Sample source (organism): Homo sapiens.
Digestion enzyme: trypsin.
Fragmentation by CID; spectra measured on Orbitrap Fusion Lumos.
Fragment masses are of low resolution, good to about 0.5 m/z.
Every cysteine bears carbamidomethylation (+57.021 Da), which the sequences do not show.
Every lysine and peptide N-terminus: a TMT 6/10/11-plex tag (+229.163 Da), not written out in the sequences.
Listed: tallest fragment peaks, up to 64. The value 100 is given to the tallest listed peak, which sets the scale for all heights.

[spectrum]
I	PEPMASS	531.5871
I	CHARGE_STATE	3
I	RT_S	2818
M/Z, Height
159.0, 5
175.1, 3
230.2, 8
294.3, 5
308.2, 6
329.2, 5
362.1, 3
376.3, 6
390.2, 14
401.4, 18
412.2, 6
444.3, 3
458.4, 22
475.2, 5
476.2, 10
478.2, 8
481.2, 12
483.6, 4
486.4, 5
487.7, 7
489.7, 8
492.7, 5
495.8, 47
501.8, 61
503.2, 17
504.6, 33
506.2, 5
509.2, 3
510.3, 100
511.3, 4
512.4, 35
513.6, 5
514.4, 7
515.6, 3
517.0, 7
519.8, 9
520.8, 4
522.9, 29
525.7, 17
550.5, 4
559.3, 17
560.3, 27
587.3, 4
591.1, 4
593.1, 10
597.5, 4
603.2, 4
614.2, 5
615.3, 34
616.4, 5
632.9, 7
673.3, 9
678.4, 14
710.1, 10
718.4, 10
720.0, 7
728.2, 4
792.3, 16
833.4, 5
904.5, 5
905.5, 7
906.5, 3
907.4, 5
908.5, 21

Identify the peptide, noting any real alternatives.
  FTHWNSDM(ox)PGR [confident, 99%]

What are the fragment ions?
159.0: imm W; 175.1: y1; 329.2: y3; 401.4: b4++; 458.4: b5++; 476.2: y4; 478.2: b2; 481.2: y8-NH3++ or y8-H2O++; 489.7: y8++; 501.8: b6++; 525.7: p-H2O+++; 559.3: b7++; 587.3: a3; 591.1: y5; 615.3: b3; 616.4: b3 isotope; 632.9: b8++; 678.4: y6; 710.1: b10++; 792.3: y7

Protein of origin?
Macrophage mannose receptor 1 (MRC1, P22897), residues 586 to 596.